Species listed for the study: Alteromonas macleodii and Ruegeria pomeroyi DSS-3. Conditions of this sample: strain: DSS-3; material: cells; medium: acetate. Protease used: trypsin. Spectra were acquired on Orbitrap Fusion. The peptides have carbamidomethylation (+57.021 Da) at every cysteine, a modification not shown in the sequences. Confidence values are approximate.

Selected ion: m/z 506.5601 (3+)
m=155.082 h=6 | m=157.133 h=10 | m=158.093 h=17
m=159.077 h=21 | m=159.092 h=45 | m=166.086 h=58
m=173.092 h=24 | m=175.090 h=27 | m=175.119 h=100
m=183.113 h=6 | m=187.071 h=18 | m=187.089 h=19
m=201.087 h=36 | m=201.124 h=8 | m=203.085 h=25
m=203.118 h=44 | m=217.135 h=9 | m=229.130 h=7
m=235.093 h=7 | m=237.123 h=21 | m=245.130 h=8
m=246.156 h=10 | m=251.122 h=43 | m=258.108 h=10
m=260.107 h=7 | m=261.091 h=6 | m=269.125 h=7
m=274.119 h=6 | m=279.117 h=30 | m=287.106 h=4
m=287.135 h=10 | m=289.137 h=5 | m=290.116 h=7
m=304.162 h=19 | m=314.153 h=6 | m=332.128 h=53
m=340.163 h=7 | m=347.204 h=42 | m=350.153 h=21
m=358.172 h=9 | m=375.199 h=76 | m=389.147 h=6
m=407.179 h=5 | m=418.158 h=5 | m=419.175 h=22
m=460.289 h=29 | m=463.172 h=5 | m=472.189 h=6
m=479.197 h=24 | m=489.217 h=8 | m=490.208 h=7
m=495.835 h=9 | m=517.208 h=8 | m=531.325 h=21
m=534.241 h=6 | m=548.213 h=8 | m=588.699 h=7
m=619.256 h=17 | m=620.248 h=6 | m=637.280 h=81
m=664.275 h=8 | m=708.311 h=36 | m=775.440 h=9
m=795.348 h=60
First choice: FMAEMLSAMMAER (0.99)
Precursor mass error: +2.5 ppm; Explained intensity: 60%; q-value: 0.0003; Stretches of unproven order: F1-M2, M5-L6
Peak labels:
m=155.082 h=6 "n/a" | m=157.133 h=10 "n/a" | m=158.093 h=17 "y1-NH3"
m=159.077 h=21 "internal-SA" | m=159.092 h=45 "n/a" | m=166.086 h=58 "n/a"
m=173.092 h=24 "internal-AE-CO" | m=175.090 h=27 "internal-MA-CO" | m=175.119 h=100 "y1"
m=183.113 h=6 "internal-LS-H2O" | m=187.071 h=18 "n/a" | m=187.089 h=19 "n/a"
m=201.087 h=36 "internal-AE" | m=201.124 h=8 "internal-LS" | m=203.085 h=25 "internal-MA"
m=203.118 h=44 "n/a" | m=217.135 h=9 "internal-ML-CO" | m=229.130 h=7 "n/a"
m=235.093 h=7 "n/a" | m=237.123 h=21 "n/a" | m=245.130 h=8 "internal-ML"
m=246.156 h=10 "n/a" | m=251.122 h=43 "a2" | m=258.108 h=10 "n/a"
m=260.107 h=7 "n/a" | m=261.091 h=6 "internal-EM" | m=269.125 h=7 "n/a"
m=274.119 h=6 "n/a" | m=279.117 h=30 "b2" | m=287.106 h=4 "n/a"
m=287.135 h=10 "y2-NH3" | m=289.137 h=5 "n/a" | m=290.116 h=7 "internal-SAM"
m=304.162 h=19 "y2" | m=314.153 h=6 "n/a" | m=332.128 h=53 "internal-MAE"
m=340.163 h=7 "n/a" | m=347.204 h=42 "n/a" | m=350.153 h=21 "b3"
m=358.172 h=9 "y3-NH3" | m=375.199 h=76 "y3" | m=389.147 h=6 "n/a"
m=407.179 h=5 "n/a" | m=418.158 h=5 "n/a" | m=419.175 h=22 "n/a"
m=460.289 h=29 "n/a" | m=463.172 h=5 "internal-MAEM" | m=472.189 h=6 "n/a"
m=479.197 h=24 "b4" | m=489.217 h=8 "y4-NH3" | m=490.208 h=7 "n/a"
m=495.835 h=9 "n/a" | m=517.208 h=8 "n/a" | m=531.325 h=21 "n/a"
m=534.241 h=6 "n/a" | m=548.213 h=8 "n/a" | m=588.699 h=7 "n/a"
m=619.256 h=17 "n/a" | m=620.248 h=6 "y5-NH3" | m=637.280 h=81 "y5"
m=664.275 h=8 "n/a" | m=708.311 h=36 "y6" | m=775.440 h=9 "n/a"
m=795.348 h=60 "y7"